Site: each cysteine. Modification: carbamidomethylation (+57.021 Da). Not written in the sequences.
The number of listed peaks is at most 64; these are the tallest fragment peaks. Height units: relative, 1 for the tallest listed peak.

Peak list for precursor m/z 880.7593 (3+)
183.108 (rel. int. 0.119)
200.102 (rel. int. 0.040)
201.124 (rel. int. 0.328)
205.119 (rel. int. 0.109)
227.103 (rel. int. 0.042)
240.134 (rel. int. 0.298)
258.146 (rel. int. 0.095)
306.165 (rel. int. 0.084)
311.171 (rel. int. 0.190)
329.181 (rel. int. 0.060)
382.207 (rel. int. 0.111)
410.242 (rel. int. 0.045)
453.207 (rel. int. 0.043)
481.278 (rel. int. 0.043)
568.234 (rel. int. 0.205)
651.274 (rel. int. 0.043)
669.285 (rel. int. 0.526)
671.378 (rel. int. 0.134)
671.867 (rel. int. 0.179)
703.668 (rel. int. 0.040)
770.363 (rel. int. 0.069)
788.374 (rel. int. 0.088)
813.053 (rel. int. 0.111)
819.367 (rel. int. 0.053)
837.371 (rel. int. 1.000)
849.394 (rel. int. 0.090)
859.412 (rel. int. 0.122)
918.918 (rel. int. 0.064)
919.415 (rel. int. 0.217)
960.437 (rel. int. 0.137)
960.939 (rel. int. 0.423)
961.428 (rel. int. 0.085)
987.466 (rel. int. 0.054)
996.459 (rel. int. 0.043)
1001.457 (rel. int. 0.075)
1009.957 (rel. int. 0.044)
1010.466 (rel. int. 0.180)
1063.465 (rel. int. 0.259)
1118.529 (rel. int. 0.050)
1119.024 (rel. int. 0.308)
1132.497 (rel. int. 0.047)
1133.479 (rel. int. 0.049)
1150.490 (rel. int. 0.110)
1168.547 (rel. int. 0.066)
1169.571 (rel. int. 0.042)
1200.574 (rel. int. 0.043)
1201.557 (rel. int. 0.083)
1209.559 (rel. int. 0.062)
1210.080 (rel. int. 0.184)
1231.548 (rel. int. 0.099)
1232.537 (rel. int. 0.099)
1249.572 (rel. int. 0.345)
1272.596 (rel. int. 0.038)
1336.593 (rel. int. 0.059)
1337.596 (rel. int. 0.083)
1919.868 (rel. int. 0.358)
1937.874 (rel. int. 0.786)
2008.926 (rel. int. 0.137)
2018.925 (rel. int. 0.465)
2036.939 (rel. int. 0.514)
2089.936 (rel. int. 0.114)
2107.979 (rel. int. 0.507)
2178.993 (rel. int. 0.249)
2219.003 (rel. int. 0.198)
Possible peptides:
1. DLSHDTPAPESVSKDQETVAAGVTVS - firm, 99%
Monoisotopic mass: 2639.2562 Da
Intensity explained: 76%
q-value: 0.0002
Neutral mass: 2639.256 Da
Cleavage: one end was not made by the enzyme
Order taken from the database: D1-H4, P7-A8, P9-E10, K14-E17, V25-S26
Assignments: internal AAG at 200.102, a2 at 201.124, y2 at 205.119, internal PE at 227.103, internal GVT-H2O at 240.134, internal GVT at 258.146, y3 at 306.165, internal AGVT at 329.181, b4 at 453.207, b5 at 568.234, b6-H2O at 651.274, b6 at 669.285, b8-H2O at 819.367, b8 at 837.371, b17^2+ at 918.918, b18-H2O^2+ at 960.437, b18-NH3^2+ at 960.939, b19-H2O^2+ at 1009.957, b19-NH3^2+ at 1010.466, b10 at 1063.465, b22^2+ at 1118.529, b11-H2O at 1132.497, b11 at 1150.490, b24-H2O^2+ at 1209.559, b24-NH3^2+ at 1210.080, b12-H2O at 1231.548, b12 at 1249.572, b13 at 1336.593, b13 isotope at 1337.596, b18-H2O at 1919.868, b18 at 1937.874, b19-H2O at 2018.925, b19 at 2036.939, b20-H2O at 2089.936, b20 at 2107.979, b21 at 2178.993, b22-NH3 at 2219.003

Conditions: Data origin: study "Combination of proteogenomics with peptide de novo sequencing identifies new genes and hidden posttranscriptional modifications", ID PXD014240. Sample: Sordaria macrospora. Proteins were digested with trypsin.